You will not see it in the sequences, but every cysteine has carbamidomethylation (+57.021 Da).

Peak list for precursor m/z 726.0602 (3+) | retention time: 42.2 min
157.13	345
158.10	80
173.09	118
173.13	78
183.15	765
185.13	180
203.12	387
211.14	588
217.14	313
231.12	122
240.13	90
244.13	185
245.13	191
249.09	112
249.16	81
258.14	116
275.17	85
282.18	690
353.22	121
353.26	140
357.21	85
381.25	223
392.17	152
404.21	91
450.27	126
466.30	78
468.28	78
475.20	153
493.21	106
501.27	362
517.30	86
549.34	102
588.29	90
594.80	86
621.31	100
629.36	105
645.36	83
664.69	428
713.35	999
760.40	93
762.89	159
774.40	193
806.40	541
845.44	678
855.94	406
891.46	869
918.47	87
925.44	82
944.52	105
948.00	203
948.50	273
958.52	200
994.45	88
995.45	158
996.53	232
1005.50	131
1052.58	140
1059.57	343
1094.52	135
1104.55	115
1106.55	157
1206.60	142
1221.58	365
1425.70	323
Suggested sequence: ALPLAVSVPSHCALMKPAADK
Probability correct: 99%
Modifications: only the fixed ones | Formula: C96H162N26O27S2 | Matched intensity: 62% | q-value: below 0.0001 | Source protein: Malonyl CoA-acyl carrier protein transacylase (fabD, A0A6L9JHP6) | Position in protein: 191-211
Peak annotations:
ion	m/z
a2	157.13
internal LP-28	183.15
b2	185.13
internal LP	211.14
internal PAA	240.13
y2-18	244.13
internal AVS	258.14
b3	282.18
internal AVSV	357.21
internal PLAV	381.25
y4	404.21
b5	466.30
internal PLAVS	468.28
y5	501.27
y11^2	621.31
y6	629.36
y19^3	664.69
y13^2	713.35
y7	760.40
y14^2	762.89
b15^2	774.40
y15^2	806.40
y16^2	855.94
y17^2	891.46
y9	944.52
y18^2	948.00
y18^2+i	948.50
y19^2	996.53
y10	1104.55
y13	1425.70
Another precursor seems to contribute: MLM(+15.99)TIAEQLEQK (2+, m/z 725.87): b2 245.13, y2 275.17, b3 392.17, b4 493.21, y4 517.30, y5 645.36, y7 845.44, y8 958.52, y9 1059.57, y10 1206.60

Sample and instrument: The sample derives from Photorhabdus laumondii. The protease used was trypsin. Spectrometer: Q Exactive.